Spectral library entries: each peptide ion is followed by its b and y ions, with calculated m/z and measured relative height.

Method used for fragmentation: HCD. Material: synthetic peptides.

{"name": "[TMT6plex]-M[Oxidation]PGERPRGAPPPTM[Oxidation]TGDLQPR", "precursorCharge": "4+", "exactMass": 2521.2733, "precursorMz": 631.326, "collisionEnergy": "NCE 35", "peak_list": [[175.119, 80, "y1"], [272.172, 300, "y2"], [376.204, 20, "b8+++"], [377.206, 70, "b1"], [393.709, 20, "y7++"], [399.884, 40, "b9+++"], [400.230, 150, "y3"], [408.715, 40, "b5++"], [432.234, 200, "b10+++"], [464.585, 650, "b11+++"], [496.936, 160, "b12+++"], [513.314, 870, "y4"], [530.619, 260, "b13+++"], [531.280, 110, "b3"], [535.292, 20, "b7++"], [563.803, 20, "b8++"], [579.631, 90, "b14+++"], [599.322, 1000, "b9++"], [613.313, 50, "b15+++"], [614.803, 60, "y11++"], [621.660, 30, "y17+++"], [628.341, 490, "y5"], [632.320, 30, "b16+++"], [660.322, 40, "b4"], [663.330, 40, "y12++"], [670.663, 120, "b17+++"], [685.363, 830, "y6"], [696.374, 30, "b11++"], [716.032, 80, "y20+++"], [751.044, 30, "b19+++"], [786.410, 890, "y7"], [795.425, 70, "b13++"], [853.936, 30, "y16++"], [933.446, 230, "y8"], [1034.494, 160, "y9"], [1131.546, 130, "y10"], [1228.599, 20, "y11"]]}

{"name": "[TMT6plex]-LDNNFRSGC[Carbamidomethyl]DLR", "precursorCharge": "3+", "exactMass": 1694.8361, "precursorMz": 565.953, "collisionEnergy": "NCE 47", "peak_list": [[175.119, 480, "y1"], [288.203, 1000, "y2"], [343.254, 100, "b1"], [403.230, 20, "y3"], [458.281, 250, "b2"], [495.272, 20, "b6++"], [563.261, 10, "y4"], [567.299, 20, "b8++"], [572.324, 140, "b3"], [619.788, 10, "y10++"], [620.282, 50, "y5"], [647.314, 20, "b9++"], [677.302, 10, "y11++"], [686.367, 130, "b4"], [704.827, 50, "b10++"], [707.314, 110, "y6"], [833.435, 30, "b5"]]}

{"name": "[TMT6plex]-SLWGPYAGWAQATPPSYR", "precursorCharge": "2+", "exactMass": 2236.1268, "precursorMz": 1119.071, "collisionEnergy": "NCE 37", "peak_list": [[175.119, 280, "y1"], [317.202, 1000, "b1"], [338.182, 80, "y2"], [430.286, 990, "b2"], [522.267, 100, "y4"], [616.366, 530, "b3"], [619.320, 680, "y5"], [673.387, 430, "b4"], [720.367, 80, "y6"], [770.440, 50, "b5"], [791.405, 120, "y7"], [919.463, 130, "y8"], [933.503, 130, "b6"], [990.500, 70, "y9"], [1004.540, 130, "b7"], [1061.562, 120, "b8"], [1176.580, 70, "y10"], [1233.601, 110, "y11"], [1304.638, 100, "y12"], [1446.737, 70, "b11"], [1564.754, 80, "y14"], [1621.776, 60, "y15"]]}

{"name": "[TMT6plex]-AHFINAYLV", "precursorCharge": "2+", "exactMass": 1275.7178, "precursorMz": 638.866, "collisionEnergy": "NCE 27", "peak_list": [[231.170, 80, "y2"], [349.713, 20, "b4++"], [394.234, 10, "y3"], [406.734, 200, "b5++"], [438.266, 20, "b2"], [442.253, 1000, "b6++"], [523.785, 520, "b7++"], [580.327, 140, "b8++"], [585.335, 20, "b3"], [698.419, 50, "b4"], [812.462, 20, "b5"], [883.499, 60, "b6"], [1046.562, 70, "b7"]]}

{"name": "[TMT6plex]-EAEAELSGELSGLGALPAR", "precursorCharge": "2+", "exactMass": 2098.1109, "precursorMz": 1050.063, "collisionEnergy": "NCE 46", "peak_list": [[175.119, 540, "y1"], [246.156, 40, "y2"], [343.209, 210, "y3"], [359.213, 1000, "b1"], [430.250, 530, "b2"], [456.293, 40, "y4"], [527.330, 20, "y5"], [559.292, 930, "b3"], [584.352, 40, "y6"], [630.330, 460, "b4"], [754.457, 20, "y8"], [759.372, 690, "b5"], [841.489, 30, "y9"], [872.456, 160, "b6"], [954.573, 30, "y10"], [959.488, 80, "b7"], [1016.510, 70, "b8"], [1140.637, 10, "y12"], [1145.552, 80, "b9"]]}

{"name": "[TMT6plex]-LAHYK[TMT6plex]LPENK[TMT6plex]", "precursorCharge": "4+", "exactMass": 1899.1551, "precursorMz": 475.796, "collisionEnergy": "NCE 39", "peak_list": [[276.179, 340, "b3++"], [343.254, 350, "b1"], [357.710, 70, "b4++"], [357.895, 190, "b5+++"], [358.711, 60, "y4++"], [376.276, 300, "y1"], [414.291, 1000, "b2"], [490.319, 310, "y2"], [536.339, 220, "b5++"], [551.350, 680, "b3"], [593.882, 50, "y6++"], [619.361, 230, "y3"], [675.413, 40, "y7++"], [714.414, 50, "b4"], [716.414, 450, "y4"]]}

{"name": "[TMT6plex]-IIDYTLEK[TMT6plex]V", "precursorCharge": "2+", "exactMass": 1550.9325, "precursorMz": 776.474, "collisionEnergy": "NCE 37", "peak_list": [[343.254, 860, "b1"], [456.338, 270, "b2"], [475.344, 400, "y2"], [571.365, 1000, "b3"], [604.387, 230, "y3"], [717.471, 120, "y4"], [734.429, 130, "b4"], [818.518, 140, "y5"], [835.476, 150, "b5"], [948.560, 90, "b6"], [981.582, 180, "y6"], [1077.603, 80, "b7"], [1096.609, 90, "y7"], [1209.693, 90, "y8"]]}

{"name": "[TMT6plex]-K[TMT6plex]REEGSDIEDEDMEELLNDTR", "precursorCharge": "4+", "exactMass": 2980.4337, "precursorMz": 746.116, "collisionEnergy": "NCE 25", "peak_list": [[175.119, 70, "y1"], [276.167, 290, "y2"], [391.194, 110, "y3"], [420.903, 50, "b7+++"], [501.612, 90, "b9+++"], [505.237, 560, "y4"], [539.954, 190, "b10+++"], [582.969, 140, "b11+++"], [618.321, 730, "y5"], [621.311, 980, "b12+++"], [630.851, 140, "b7++"], [664.991, 190, "b13+++"], [687.393, 40, "b8++"], [708.005, 570, "b14+++"], [731.405, 430, "y6"], [751.019, 900, "b15+++"], [751.914, 50, "b9++"], [788.714, 250, "b16+++"], [809.428, 170, "b10++"], [860.447, 400, "y7"], [873.949, 170, "b11++"], [931.463, 1000, "b12++"], [989.490, 280, "y8"], [996.983, 300, "b13++"], [1061.504, 260, "b14++"], [1120.530, 70, "y9"], [1126.026, 470, "b15++"], [1182.568, 140, "b16++"], [1235.557, 50, "y10"]]}